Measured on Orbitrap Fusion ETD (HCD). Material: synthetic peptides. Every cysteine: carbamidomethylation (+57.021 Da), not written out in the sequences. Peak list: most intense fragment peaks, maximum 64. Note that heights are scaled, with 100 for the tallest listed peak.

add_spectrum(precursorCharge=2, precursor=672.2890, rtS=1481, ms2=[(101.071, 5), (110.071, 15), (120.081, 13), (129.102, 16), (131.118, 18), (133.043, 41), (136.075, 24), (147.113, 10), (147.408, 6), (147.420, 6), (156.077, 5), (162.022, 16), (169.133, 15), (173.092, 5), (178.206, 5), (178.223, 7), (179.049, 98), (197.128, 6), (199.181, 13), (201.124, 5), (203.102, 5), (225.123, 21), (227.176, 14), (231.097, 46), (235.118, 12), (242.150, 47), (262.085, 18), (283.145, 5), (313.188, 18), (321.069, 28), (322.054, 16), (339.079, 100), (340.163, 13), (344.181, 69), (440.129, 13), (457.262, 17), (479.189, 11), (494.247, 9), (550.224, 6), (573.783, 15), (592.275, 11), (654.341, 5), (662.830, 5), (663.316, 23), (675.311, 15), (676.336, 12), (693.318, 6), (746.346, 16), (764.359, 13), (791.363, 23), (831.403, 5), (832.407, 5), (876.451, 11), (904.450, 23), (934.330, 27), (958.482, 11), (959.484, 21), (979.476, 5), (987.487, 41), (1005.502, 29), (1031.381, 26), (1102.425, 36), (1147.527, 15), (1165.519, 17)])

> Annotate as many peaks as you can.
179.049 → y(1) +C
339.079 → y(2) +C
440.129 → y(3) +T
934.330 → y(7)
1031.381 → y(8) +P
1102.425 → y(9) +A
242.150 → b(2) +IQ
313.188 → b(3) +A
676.336 → b(6) +PHE
791.363 → b(7) +D
904.450 → b(8) +L
1005.502 → b(9) +T
1165.519 → b(10) +C
321.069 → y(2)-18
225.123 → b(2)-17
987.487 → b(9)-18
494.247 → b(9)-18^2
1147.527 → b(10)-18
876.451 → a(8)
235.118 → internal PH
262.085 → internal TC
479.189 → internal PHED
592.275 → internal PHEDL
693.318 → internal PHEDLT
101.071 → Q immonium
110.071 → H immonium
133.043 → C(cam) immonium

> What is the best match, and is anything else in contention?
IQAPHEDLTCC
Posterior probability: 99%

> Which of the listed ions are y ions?
y1, y2, y3, y7, y8 and y9.